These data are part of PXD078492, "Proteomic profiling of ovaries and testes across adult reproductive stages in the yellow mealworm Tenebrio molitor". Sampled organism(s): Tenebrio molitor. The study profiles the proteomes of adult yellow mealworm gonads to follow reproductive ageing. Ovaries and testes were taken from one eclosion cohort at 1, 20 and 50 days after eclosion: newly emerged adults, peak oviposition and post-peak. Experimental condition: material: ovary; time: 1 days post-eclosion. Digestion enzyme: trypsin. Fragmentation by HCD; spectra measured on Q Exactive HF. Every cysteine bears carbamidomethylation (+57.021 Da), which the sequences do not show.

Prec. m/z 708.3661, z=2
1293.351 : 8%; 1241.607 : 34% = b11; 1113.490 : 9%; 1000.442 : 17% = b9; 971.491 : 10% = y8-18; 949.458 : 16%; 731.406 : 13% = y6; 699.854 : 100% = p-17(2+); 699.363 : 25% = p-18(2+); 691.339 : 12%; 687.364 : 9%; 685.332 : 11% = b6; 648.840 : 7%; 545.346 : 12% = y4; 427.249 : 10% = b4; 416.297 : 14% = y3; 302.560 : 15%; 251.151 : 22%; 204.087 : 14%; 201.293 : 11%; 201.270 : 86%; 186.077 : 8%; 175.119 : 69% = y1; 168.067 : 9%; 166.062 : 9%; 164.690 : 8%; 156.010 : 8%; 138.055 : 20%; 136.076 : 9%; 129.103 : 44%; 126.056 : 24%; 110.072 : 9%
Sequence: NGVREEGEELKR
Est. probability: 90%
Modified residues: none | Error: +0.8 ppm | Share of listed intensity explained: 47% | Backbone bonds with an ion: 5 of 11 | Order taken from the database: N1-R4, G7-E8, L10-K11